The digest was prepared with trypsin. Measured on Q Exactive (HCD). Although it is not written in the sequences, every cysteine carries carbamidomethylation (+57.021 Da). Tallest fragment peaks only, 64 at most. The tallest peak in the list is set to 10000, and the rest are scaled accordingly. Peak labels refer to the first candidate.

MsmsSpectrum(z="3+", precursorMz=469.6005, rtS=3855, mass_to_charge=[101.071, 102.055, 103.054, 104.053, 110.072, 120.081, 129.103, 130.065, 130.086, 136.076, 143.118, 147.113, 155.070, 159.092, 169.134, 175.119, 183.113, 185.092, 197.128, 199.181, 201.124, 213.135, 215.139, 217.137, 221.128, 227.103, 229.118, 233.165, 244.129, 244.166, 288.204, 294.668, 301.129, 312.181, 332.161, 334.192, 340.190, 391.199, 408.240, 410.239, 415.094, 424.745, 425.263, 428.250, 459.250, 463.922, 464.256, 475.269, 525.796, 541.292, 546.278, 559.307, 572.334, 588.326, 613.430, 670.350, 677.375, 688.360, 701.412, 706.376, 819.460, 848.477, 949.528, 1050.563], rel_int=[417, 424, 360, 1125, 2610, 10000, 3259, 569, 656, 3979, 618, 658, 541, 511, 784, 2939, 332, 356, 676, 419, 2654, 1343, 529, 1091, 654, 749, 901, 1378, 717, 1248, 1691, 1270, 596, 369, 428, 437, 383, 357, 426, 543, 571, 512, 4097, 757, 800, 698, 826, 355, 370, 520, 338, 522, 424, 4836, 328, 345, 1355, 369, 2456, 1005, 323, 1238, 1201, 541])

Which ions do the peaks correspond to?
[(175.119, "y1 +R"), (288.204, "y2 +L"), (425.263, "y3 +H"), (213.135, "y3++"), (588.326, "y4 +Y"), (294.668, "y4++"), (701.412, "y5 +L"), (848.477, "y6 +F"), (424.745, "y6++"), (949.528, "y7 +T"), (475.269, "y7++"), (1050.563, "y8 +T"), (525.796, "y8++"), (244.129, "b2 +KD"), (559.307, "b5 +LTT"), (706.376, "b6 +F"), (819.460, "b7 +L"), (410.239, "b7++"), (408.240, "y3-NH3"), (227.103, "b2-NH3"), (340.190, "b3-NH3"), (541.292, "b5-H2O"), (688.360, "b6-H2O"), (463.922, "prec-NH3+++"), (197.128, "internal LT-H2O"), (201.124, "internal DL-CO"), (215.139, "internal LT"), (229.118, "internal DL"), (301.129, "internal YH"), (110.072, "imm. H"), (120.081, "imm. F"), (136.076, "imm. Y"), (464.256, "prec-NH3+++ isotope")]

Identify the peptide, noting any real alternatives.
KDLTTFLYHLR
P(correct): 0.99

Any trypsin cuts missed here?
missed=1; after K1.

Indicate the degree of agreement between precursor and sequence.
Theoretical m/z 469.5979; mass error +5.6 ppm.

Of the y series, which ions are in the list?
y1, y2, y3, y4, y5, y6, y7 and y8.

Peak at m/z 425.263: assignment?
At m/z 425.263: y3, corresponding to the last 3 residues (HLR), charge 1+.